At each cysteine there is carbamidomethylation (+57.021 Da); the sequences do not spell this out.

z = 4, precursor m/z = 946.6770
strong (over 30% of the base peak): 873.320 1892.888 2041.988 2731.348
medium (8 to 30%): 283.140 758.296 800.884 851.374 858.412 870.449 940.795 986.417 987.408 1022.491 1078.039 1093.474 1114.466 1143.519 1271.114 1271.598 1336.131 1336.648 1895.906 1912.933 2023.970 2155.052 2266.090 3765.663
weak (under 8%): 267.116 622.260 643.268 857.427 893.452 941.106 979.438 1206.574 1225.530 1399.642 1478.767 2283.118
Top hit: PGQGSSEDDLQEEEQIEQAIKEHLNQGSSQETDK (99%)
Formula: C153H243N45O67
Calculated monoisotopic mass: 3782.6991 Da
Intensity explained: 47%
Cleavages seen: 17 of 33
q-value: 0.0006
Neutral mass: 3782.679 Da
Cleavage: one end was not made by the enzyme
Stretches of unproven order: P1-Q3, G4-E7, Q18-A19, K21-H23, G27-K34
Ion assignments:
b3: 283.140
b7: 643.268
b8: 758.296
y14 2+: 800.884
y8: 851.374
y15 2+: 857.427
b9: 873.320
y9: 979.438
b10: 986.417
y19 2+: 1078.039
y10: 1093.474
b11: 1114.466
y11: 1206.574
y22 2+: 1271.114
y24 2+: 1399.642
y17-NH3: 1895.906
y17: 1912.933
y18-H2O: 2023.970
y18: 2041.988
y19: 2155.052
y20-NH3: 2266.090
y20: 2283.118

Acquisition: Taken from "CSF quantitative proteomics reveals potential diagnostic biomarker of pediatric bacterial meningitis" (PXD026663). The sample originates from Homo sapiens. Sample details: material: cerebrospinal fluid. Protease used: trypsin. Analysis was carried out on Q Exactive. Fragment peaks have been charge-reduced to 1+ wherever their charge could be determined.